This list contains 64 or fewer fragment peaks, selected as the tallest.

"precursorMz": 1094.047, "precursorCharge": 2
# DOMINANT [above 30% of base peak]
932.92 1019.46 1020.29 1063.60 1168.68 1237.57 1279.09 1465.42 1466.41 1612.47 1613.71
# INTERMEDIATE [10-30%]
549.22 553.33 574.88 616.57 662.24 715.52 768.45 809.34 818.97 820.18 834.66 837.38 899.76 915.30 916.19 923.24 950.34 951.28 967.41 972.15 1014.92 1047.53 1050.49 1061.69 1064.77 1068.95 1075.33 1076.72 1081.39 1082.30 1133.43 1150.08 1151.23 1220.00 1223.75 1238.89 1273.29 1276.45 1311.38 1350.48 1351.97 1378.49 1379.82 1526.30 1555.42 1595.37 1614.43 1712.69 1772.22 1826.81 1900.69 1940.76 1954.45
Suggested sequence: FVNDVFDIMSPLFLSEVSK, 0.99
Modified residues: none
Molecular formula: C102H155N21O30S
Calculated monoisotopic mass: 2186.0969 Da
Share of listed intensity explained: 28%
Bonds covered: 10 of 18
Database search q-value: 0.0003
Order not shown by the fragments: D4-D7, P11-L12, S15-K19
Peak identities:
549.22 → y5
662.24 → y6
809.34 → y7
837.38 → b7
950.34 → b8
951.28 → b8 isotope
1019.46 → y9
1020.29 → y18²⁺
1081.39 → b9
1082.30 → b9 isotope
1237.57 → y11
1350.48 → y12 or a12
1378.49 → b12
1826.81 → y16
1940.76 → y17

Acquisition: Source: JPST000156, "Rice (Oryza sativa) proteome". Source species: Oryza sativa. Tryptic digests of cultured rice cell proteins, optionally fractionated by SCX or IEF; nanoLC-MS/MS on an LTQ Orbitrap hybrid ion trap-orbitrap. Sample details: material: undifferentiated cultured cells; extract: tryptic digest; fraction: IEF fraction 1. The enzyme used for digestion was trypsin. Measured on LTQ Orbitrap. The fragment scans are low resolution (about ±0.5 m/z).